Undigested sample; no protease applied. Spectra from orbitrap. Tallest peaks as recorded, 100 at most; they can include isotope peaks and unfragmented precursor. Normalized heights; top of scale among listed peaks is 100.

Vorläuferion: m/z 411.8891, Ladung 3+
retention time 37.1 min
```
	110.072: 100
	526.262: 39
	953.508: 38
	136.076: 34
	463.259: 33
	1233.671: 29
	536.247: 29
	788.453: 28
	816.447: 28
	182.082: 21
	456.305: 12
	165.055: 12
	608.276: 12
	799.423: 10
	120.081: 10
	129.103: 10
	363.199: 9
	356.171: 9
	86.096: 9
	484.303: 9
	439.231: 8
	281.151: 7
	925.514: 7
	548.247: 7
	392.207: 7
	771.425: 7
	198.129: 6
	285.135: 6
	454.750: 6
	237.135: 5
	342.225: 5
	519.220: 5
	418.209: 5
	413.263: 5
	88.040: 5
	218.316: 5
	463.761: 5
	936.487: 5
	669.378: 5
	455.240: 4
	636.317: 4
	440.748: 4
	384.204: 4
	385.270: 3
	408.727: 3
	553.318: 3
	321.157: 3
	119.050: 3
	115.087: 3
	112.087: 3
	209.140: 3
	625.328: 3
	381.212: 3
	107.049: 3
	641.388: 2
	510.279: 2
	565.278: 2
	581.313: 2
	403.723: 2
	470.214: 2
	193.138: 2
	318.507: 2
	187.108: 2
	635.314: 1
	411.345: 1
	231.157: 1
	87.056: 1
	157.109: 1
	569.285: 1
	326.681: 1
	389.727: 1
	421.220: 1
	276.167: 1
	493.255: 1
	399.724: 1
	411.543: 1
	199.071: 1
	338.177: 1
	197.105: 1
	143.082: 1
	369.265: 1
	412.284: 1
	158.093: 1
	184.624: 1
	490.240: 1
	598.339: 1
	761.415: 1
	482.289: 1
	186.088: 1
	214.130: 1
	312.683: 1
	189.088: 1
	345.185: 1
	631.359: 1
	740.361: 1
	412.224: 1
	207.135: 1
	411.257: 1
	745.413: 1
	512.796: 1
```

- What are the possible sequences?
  {"RGKAANAFHVY": "almost certain"}

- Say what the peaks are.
  87.06: imm N, 110.07: imm H, 112.09: imm R-NH3, 115.09: int AA-CO, 120.08: imm F, 136.08: imm Y, 143.08: int AA, 158.09: int AN-CO, 182.08: y1, 186.09: int AN, 197.11: b2-NH3, 198.13: b4-H2O^2, 207.14: b4^2, 209.14: int HV-CO, 214.13: b2, 237.14: int HV, 281.15: y2, 285.14: int FH, 326.68: b7-NH3^2, 342.23: b3, 356.17: int AFH, 384.20: int FHV, 399.72: b8-H2O^2, 408.73: b8^2, 418.21: y3, 455.24: int AFHV, 456.31: a5, 470.21: int NAFH, 484.30: b5, 565.28: y4, 581.31: b6-NH3, 598.34: b6, 636.32: y5, 641.39: a7, 669.38: b7, 788.45: a8, 799.42: b8-NH3, 816.45: b8, 925.51: a9, 936.49: b9-NH3, 953.51: b9

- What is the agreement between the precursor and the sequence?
  The calculated value is m/z 411.8878, and the resulting error is +3.3 ppm.

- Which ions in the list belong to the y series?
  y1, y2, y3, y4 and y5.

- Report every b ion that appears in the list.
  b2, b3, b4, b5, b6, b7, b8 and b9.